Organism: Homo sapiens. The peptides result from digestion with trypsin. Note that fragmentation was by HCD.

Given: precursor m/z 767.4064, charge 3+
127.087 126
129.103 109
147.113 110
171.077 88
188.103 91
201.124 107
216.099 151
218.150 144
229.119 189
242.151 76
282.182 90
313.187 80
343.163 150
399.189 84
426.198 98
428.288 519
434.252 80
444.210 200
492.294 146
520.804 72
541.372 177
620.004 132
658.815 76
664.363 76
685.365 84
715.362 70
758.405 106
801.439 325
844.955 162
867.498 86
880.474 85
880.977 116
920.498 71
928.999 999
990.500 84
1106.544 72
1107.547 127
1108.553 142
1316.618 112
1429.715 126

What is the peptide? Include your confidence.
LDNTPASPPRSPAEPNDIPIAK
Conf.: 99%

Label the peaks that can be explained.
{"y1": 147.11, "y2": 218.15, "y4": 428.29, "y5": 541.37, "y8": 867.50, "y8++": 434.25, "y15++": 801.44, "y16++": 844.96, "y17++": 880.47, "y18++": 929.00, "b2": 229.12, "b3": 343.16, "b4": 444.21, "y1-H2O": 129.10, "b4-H2O": 426.20, "a2": 201.12, "int(NT-CO)": 188.10, "int(NT)": 216.10, "int(PIA)": 282.18, "y17++ 13C": 880.98}

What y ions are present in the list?
y1, y2, y4, y5, y8, y15, y16, y17 and y18.

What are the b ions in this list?
b2, b3 and b4.